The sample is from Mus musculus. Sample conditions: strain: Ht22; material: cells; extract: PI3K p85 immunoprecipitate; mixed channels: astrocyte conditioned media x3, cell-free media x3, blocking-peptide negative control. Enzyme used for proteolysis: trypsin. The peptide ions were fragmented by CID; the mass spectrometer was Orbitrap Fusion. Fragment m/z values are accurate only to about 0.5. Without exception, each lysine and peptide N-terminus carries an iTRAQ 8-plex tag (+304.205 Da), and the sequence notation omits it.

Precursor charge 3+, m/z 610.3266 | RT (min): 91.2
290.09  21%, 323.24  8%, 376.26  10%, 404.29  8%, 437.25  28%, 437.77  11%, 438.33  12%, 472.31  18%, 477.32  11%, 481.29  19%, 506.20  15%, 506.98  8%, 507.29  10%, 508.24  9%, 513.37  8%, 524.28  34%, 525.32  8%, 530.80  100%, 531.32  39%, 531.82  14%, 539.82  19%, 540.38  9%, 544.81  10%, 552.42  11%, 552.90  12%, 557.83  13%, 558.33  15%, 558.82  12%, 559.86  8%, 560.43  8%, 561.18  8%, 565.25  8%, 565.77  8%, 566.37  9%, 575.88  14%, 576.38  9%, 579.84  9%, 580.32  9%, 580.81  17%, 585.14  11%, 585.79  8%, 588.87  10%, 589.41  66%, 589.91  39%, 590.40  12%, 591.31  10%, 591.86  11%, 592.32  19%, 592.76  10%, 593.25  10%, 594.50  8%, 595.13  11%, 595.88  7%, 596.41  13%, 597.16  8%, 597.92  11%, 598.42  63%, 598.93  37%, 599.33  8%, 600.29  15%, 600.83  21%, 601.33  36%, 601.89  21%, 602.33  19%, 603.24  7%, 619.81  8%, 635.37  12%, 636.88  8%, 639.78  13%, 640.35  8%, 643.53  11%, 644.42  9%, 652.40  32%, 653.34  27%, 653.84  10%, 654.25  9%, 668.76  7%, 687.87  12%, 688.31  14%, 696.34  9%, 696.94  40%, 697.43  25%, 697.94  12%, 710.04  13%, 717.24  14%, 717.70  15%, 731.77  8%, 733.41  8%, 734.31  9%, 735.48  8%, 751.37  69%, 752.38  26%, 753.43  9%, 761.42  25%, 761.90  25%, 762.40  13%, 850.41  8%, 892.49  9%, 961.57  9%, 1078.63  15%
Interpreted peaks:
mz,ion
290.09,y2
376.26,y6^2 or a1
404.29,b1
437.25,y3
477.32,a2
524.28,y4
525.32,y4 iso1
530.80,b8-H2O^2
539.82,b8^2
589.41,b9^2
598.93,y11^2
652.40,y5
696.94,b11^2
733.41,y6-H2O
751.37,y6
752.38,y6 iso1
850.41,y7
892.49,b6
961.57,b7-H2O
1078.63,b8
Leading candidate: VTQGTTSVVQSFN(deam)R
How sure: almost certain, 98%
Mods: deamidation on N13; Molecular formula: C71[13C]7H129N22[15N]O27; Monoisotopic mass: 1827.9633 Da; Backbone bonds with an ion: 9 of 13; Residues whose order the peaks leave open: T2-Q3, G4-T6, N13-R14